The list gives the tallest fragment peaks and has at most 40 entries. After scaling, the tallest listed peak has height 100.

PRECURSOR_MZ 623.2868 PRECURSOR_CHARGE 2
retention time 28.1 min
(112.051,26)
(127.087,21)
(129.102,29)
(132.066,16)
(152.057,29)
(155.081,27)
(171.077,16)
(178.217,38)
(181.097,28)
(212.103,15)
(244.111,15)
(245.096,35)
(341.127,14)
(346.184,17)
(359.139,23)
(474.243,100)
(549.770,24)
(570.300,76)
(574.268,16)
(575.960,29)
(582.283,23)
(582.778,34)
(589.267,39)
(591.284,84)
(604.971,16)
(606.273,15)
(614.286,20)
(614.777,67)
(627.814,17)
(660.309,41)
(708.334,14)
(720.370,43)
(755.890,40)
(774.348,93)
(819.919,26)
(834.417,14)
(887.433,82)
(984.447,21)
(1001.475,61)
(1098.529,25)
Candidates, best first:
#1 M[Oxidation]PNLNADQRNG, probability 0.99
Precursor error: +1.8 ppm
Cleavages seen: 8 of 10
Protein's organism: Staphylococcus aureus
Precursor neutral mass: 1244.559 Da
Order not shown by the fragments: R9-G11
Annotated peaks:
(112.051,26) ?
(127.087,21) ?
(129.102,29) ?
(132.066,16) ?
(152.057,29) ?
(155.081,27) ?
(171.077,16) ?
(178.217,38) ?
(181.097,28) b2-CH4SO
(212.103,15) internal PN
(244.111,15) ?
(245.096,35) b2
(341.127,14) b3-H2O
(346.184,17) y3
(359.139,23) b3
(474.243,100) y4
(549.770,24) y10 2+
(570.300,76) ?
(574.268,16) ?
(575.960,29) ?
(582.283,23) ?
(582.778,34) ?
(589.267,39) y5
(591.284,84) p-CH4SO 2+
(604.971,16) ?
(606.273,15) ?
(614.286,20) p-H2O 2+
(614.777,67) p-NH3 2+
(627.814,17) ?
(660.309,41) y6
(708.334,14) b7-CH4SO
(720.370,43) ?
(755.890,40) ?
(774.348,93) y7
(819.919,26) ?
(834.417,14) ?
(887.433,82) y8
(984.447,21) y9-NH3
(1001.475,61) y9
(1098.529,25) y10

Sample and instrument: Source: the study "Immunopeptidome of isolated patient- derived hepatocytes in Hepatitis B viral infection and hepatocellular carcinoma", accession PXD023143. organism=Homo sapiens. Sample conditions: extract: HLA-I bound peptides (immunoprecipitation). Protease digestion: not performed. Instrument used: Orbitrap Fusion Lumos. Fragmentation used: HCD.